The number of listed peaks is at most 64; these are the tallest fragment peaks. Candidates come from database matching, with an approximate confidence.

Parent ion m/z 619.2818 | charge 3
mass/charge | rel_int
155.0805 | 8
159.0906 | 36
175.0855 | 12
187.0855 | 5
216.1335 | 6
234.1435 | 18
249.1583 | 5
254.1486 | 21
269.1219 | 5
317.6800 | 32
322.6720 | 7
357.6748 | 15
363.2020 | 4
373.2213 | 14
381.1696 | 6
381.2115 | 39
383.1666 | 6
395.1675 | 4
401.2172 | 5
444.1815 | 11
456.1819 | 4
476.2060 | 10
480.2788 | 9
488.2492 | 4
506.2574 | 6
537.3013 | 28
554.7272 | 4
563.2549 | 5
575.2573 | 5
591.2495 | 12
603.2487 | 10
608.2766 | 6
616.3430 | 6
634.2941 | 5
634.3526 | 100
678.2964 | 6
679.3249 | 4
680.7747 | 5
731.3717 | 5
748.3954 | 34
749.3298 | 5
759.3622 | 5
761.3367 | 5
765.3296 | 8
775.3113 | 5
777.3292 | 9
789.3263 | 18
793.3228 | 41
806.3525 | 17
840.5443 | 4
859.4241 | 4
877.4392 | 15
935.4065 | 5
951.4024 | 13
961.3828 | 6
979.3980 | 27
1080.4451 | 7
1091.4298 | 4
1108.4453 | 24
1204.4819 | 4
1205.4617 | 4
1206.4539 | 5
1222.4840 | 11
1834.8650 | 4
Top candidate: DGDRFW[Oxidation]WENPGVFSK, probability 70%
Ions assigned:
  234.14 y2
  381.21 y3
  480.28 y4
  537.30 y5
  634.35 y6
  317.68 y6++
  748.40 y7
  877.44 y8
  444.18 b4
  591.25 b5
  793.32 b6
  979.40 b7
  1108.45 b8
  554.73 b8++
  1222.48 b9
  216.13 y2-H2O
  363.20 y3-H2O
  616.34 y6-H2O
  731.37 y7-NH3
  859.42 y8-H2O
  775.31 b6-H2O
  961.38 b7-H2O
  1204.48 b9-H2O
  1205.46 b9-NH3
  563.25 a5
  765.33 a6
  951.40 a7
  1080.45 a8
  155.08 PG internal
  254.15 PGV internal
  269.12 NPG internal
  401.22 PGVF internal
  488.25 PGVFS internal
  159.09 Imm-W

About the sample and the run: The sample was sourced from Mus musculus. Sample details: material: neutrophils; treatment: fMLP; bait GST-Rac1-G15A; extract: GST-Rac1-G15A pull-down, high-pH reversed-phase fractions. The proteins had been digested by trypsin. For these measurements the instrument was Orbitrap Fusion Lumos and fragmentation was done by HCD.